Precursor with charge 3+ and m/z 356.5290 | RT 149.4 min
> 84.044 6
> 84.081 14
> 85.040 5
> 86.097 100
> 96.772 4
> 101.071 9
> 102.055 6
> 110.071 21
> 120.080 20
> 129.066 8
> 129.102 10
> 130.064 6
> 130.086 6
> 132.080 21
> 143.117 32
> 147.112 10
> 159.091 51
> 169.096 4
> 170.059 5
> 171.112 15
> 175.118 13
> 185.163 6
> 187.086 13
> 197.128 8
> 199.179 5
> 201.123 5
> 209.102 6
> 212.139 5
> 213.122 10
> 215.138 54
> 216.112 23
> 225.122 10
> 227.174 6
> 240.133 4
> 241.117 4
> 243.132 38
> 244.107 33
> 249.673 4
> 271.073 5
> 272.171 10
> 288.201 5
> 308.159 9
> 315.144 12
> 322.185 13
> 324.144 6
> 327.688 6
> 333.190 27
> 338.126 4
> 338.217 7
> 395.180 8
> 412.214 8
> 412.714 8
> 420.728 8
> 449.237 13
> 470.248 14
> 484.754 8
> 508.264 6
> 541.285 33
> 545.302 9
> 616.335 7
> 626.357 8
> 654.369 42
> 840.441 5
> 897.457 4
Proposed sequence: VAGWLAHWK - 0.99
Monoisotopic mass: 1066.5712 Da | Error: -5.7 ppm | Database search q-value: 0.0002 | Residues whose order the peaks leave open: none
Fragment ions: 86.097 [imm(L/I)] | 159.091 [imm(W)] | 654.369 [y5] | 541.285 [y4] | 244.107 [GW internal] | 143.117 [a2] | 333.190 [y2] | 216.112 [GW-28 internal] | 110.071 [imm(H)] | 171.112 [b2] | 84.081 [imm(K-17)] | 470.248 [y3] | 322.185 [LAH internal] | 449.237 [y7^2+] | 315.144 [AGW internal] | 147.112 [y1] | 129.102 [y1-18] | 101.071 [AG-28 internal] | 420.728 [y6^2+] | 484.754 [y8^2+] | 395.180 [AHW internal] | 412.714 [y6-17^2+ iso1] | 412.214 [y6-17^2+] | 129.066 [AG internal] | 324.144 [HW internal] | 327.688 [y5^2+] | 209.102 [AH internal] | 508.264 [WLAH internal] | 130.086 [y1-17] | 840.441 [y6]

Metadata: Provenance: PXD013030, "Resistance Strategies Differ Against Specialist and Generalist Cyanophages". Recorded for this sample: organism: Synechococcus; treatment: cyanophage infection. Enzyme used for proteolysis: trypsin. Instrument used: Q Exactive. Fragmentation used: HCD.